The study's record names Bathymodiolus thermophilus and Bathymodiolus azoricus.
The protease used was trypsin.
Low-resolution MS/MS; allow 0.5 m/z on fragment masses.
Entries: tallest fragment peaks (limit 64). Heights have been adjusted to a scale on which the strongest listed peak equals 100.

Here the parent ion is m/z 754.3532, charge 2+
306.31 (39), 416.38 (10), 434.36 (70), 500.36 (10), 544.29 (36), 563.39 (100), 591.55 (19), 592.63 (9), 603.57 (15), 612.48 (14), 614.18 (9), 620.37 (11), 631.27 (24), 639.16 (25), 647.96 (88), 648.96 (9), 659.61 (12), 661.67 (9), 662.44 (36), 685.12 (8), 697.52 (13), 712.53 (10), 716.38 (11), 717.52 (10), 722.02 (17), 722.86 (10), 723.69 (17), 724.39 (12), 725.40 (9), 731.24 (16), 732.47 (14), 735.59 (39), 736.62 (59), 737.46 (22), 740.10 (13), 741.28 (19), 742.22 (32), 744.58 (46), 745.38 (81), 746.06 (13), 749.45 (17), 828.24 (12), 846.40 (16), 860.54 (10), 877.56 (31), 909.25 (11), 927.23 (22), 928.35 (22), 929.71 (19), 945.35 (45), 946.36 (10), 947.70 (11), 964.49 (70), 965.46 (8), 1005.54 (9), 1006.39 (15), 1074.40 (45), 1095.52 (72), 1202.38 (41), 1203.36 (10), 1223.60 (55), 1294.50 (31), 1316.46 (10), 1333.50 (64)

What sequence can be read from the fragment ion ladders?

Neutral precursor mass: 1506.692 Da, from m/z 754.3532 at charge 2+.

y ions in order from the C-terminus, measured from water plus a proton (19.018):
y2 306.31: +287.29 = possibly M + R, or T + W (order not shown)
y3 434.36: +128.05 = K/Q
y4 563.39: +129.03 = E
y5 662.44: +99.05 = V
y6 749.45: +87.01 = S
y7 877.56: +128.11 = K/Q
y8 964.49: +86.93 = S
y9 1095.52: +131.03 = M
y10 1223.60: +128.08 = K/Q
y11 1294.50: +70.90 = A
Delta (MH+ - last y): 213.20 = possibly G + R, or N + V (order not shown)

Reading from the N-terminal end, the b series starts at a proton (1.007):
b? 544.29: +543.28 = unidentified residues
b? 631.27: +86.98 = S
b? 846.40: +215.13 = possibly K/Q + S, or N + T (order not shown)
b? 945.35: +98.95 = V
b? 1074.40: +129.05 = E
b? 1202.38: +127.98 = K/Q
b? 1333.50: +131.12 = M
Whole peptide (MH+, less water) minus the last b ion: 156.19 = R

From these steps alone: [gap 213.20]A(K/Q)MS(K/Q)SVE(K/Q)MR.

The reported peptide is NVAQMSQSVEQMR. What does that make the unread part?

NV weighs 213.111, for the gap of 213.20.
The peptide's calculated mass is 1506.692 Da.

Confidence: 0.99
Marked peaks: y4 = 563.39, y11++ = 647.96, p-H2O++ = 745.38, y9 = 1095.52, y3 = 434.36, y8 = 964.49, b12 = 1333.50, y10 = 1223.60, b10 = 1074.40, b9 = 945.35, b11 = 1202.38, y2 = 306.31, b5 = 544.29, y5 = 662.44, y11 = 1294.50, y7 = 877.56, b6 = 631.27, b7-H2O = 741.28, y6 = 749.45, b8 = 846.40, y10++ = 612.48, y12++ = 697.52, b11 13C = 1203.36, y3-H2O = 416.38, b9 13C = 946.36, y8 13C = 965.46